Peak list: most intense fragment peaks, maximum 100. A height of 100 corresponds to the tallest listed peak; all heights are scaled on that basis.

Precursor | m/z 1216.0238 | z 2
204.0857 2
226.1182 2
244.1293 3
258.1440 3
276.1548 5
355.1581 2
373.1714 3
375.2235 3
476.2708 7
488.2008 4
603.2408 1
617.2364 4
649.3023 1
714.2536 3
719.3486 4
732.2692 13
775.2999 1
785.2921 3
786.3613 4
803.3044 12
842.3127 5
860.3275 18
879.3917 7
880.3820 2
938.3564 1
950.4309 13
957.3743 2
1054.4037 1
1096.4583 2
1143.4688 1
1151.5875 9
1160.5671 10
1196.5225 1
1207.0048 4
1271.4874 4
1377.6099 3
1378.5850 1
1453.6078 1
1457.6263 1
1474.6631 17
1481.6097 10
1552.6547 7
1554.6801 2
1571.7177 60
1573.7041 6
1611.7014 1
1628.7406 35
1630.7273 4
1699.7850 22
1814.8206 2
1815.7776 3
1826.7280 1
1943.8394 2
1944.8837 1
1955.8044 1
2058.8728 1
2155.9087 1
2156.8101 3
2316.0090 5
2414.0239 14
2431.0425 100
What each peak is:
276.1548	y2 +EK
375.2235	y3 +V
476.2708	y4 +T
719.3486	y6 +NE
879.3917	y7 +C(cam)
950.4309	y8 +A
1160.5671	y10 +PI
1377.6099	y12 +C(cam)G
1474.6631	y13 +P
1571.7177	y14 +P
786.3613	y14++
1628.7406	y15 +G
1699.7850	y16 +A
1814.8206	y17 +D
1943.8394	y18 +E
2058.8728	y19 +D
2316.0090	y21 +KE
244.1293	b2 +DK
373.1714	b3 +E
488.2008	b4 +D
617.2364	b5 +E
732.2692	b6 +D
803.3044	b7 +A
860.3275	b8 +G
957.3743	b9 +P
1271.4874	b12 +PC(cam)G
1481.6097	b14 +PI
1552.6547	b15 +A
1826.7280	b17 +C(cam)N
2155.9087	b20 +ETV
258.1440	y2-H2O
1457.6263	y13-NH3
1554.6801	y14-NH3
1611.7014	y15-NH3
226.1182	b2-H2O
355.1581	b3-H2O
714.2536	b6-H2O
785.2921	b7-H2O
842.3127	b8-H2O
1207.0048	p-H2O++
2431.0425	p
Match: DKEDEDAGPPC(cam)GPIAC(cam)NETVEK
Conf.: 0.99
Calculated mass: 2430.0315 Da
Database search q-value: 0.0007
Taxon: Danio rerio
Precursor neutral mass: 2430.033 Da
Order taken from the database: C11-G12, P13-I14, E21-K22

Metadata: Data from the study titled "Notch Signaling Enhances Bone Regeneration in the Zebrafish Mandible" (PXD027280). The sample material stems from Danio rerio. Conditions of this sample: material: regenerating mandible tissue. The protein sample was treated with trypsin for digestion. The data come from Q Exactive HF. Fragments with a clear isotope pattern were recalculated as singly charged ions.